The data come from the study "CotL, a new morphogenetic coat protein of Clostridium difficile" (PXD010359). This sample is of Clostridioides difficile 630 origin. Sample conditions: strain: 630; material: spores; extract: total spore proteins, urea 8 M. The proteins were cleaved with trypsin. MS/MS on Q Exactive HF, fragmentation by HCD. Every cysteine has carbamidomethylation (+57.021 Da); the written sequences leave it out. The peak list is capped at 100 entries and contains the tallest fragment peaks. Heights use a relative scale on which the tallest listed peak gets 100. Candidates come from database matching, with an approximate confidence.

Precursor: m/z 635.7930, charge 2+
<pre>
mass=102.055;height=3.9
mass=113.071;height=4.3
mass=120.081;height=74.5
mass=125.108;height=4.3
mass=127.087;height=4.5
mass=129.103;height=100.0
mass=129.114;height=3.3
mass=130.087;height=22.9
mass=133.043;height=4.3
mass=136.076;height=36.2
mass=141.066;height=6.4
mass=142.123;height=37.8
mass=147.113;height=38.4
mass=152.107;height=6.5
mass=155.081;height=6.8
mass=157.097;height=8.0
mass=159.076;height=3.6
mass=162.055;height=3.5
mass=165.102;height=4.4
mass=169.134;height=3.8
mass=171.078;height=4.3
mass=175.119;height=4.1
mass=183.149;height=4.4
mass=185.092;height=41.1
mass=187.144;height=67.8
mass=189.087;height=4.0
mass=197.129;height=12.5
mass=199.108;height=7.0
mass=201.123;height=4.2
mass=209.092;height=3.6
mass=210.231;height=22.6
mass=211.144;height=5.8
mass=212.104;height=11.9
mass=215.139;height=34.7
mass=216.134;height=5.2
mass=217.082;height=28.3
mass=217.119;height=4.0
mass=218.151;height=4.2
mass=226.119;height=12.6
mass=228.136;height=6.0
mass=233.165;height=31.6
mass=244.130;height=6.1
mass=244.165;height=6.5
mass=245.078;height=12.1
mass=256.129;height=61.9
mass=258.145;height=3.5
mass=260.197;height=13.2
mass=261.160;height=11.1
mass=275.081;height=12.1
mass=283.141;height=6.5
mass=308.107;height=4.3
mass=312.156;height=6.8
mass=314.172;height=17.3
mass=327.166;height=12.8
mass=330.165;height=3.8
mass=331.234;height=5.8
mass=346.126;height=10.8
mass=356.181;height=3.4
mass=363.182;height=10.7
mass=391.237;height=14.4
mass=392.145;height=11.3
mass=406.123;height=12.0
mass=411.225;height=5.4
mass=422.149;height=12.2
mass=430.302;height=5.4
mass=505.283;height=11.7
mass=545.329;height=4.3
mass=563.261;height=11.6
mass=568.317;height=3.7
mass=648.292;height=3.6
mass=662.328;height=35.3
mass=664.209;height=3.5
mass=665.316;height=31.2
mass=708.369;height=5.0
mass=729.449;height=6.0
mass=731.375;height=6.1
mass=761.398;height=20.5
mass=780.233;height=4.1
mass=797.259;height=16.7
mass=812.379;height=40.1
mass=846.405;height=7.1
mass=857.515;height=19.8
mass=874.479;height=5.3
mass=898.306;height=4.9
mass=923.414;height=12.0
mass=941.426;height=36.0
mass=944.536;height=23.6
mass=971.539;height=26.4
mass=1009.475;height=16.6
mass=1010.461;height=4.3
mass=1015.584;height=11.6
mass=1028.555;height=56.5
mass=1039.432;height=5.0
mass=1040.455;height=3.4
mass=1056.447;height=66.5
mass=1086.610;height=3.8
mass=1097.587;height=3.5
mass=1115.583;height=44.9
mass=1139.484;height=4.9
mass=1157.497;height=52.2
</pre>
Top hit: ITDEFCNMLK
P(correct): 0.99
Molecular formula: C54H87N13O18S2
Precursor error: -1.5 ppm
Cleavages seen: 9 of 9
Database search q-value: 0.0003
From protein: Glutamate 2,3-aminomutase (eam, Q185C5)
Position in protein: 250-259
Taxon: Clostridioides difficile
Measured neutral mass: 1269.571 Da
Order not shown by the fragments: none
Fragment matches: y1 (147.113) | y2 (260.197) | y3 (391.237) | y4 (505.283) | y5 (665.316) | y6 (812.379) | y7 (941.426) | y8 (1056.447) | y9 (1157.497) | b2 (215.139) | b3 (330.165) | y1-H2O (129.103) | y1-NH3 (130.087) | y5-NH3 (648.292) | y7-H2O (923.414) | y8-NH3 (1039.432) | y9-H2O (1139.484) | b2-H2O (197.129) | b3-H2O (312.156) | a2 (187.144) | int(TDE) (346.126) | int(DEF) (392.145) | int(CNM) (406.123) | int(FCN) (422.149) | imm E (102.055) | imm F (120.081) | imm C(cam) (133.043)